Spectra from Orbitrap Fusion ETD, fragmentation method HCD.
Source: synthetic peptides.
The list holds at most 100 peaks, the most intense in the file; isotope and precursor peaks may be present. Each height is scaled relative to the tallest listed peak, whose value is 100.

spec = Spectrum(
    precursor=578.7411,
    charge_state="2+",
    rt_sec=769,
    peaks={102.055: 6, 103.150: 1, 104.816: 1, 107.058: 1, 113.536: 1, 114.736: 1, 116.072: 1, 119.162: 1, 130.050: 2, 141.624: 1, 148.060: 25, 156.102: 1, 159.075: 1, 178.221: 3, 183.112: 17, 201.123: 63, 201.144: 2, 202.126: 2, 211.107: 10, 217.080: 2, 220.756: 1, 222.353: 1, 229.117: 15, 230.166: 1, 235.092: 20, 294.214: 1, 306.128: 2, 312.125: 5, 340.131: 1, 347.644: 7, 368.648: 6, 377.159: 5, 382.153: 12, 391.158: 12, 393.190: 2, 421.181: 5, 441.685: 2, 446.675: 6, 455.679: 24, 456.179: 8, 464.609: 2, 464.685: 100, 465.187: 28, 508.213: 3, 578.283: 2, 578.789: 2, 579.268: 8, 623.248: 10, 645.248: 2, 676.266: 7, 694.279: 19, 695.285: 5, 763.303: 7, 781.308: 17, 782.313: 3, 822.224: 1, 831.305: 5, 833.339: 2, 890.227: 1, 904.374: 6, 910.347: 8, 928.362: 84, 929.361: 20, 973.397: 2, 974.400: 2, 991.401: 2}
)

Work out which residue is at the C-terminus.
E (glutamate).

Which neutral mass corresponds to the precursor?
1155.468 Da [(m/z − 1.00728) × 2].

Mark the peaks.
148.060 [y1], 235.092 [y2], 306.128 [y3], 645.248 [y6], 831.305 [y8], 928.362 [y9], 464.685 [y9++], 229.117 [b2], 130.050 [y1-H2O], 217.080 [y2-H2O], 910.347 [y9-H2O], 455.679 [y9-H2O++], 211.107 [b2-H2O], 833.339 [b8-H2O], 904.374 [b9-H2O], 991.401 [b10-H2O], 102.055 [a1], 201.123 [a2], 159.075 [int(AS)], 421.181 [int(PGEH)], 508.213 [int(PGEHS)], 202.126 [a2 isotope], 456.179 [y9-H2O++ isotope], 465.187 [y9++ isotope], 929.361 [y9 isotope]

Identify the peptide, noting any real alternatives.
#1 EVPGEHSDASE (0.99)

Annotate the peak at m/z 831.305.
m/z 831.305 = y8; the last 8 residues (GEHSDASE), charge 1+.

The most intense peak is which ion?
The peak at m/z 464.685 comes from y9++, that is, the last 9 residues (PGEHSDASE), charge 2+.

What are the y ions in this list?
y1, y2, y3, y6, y8 and y9.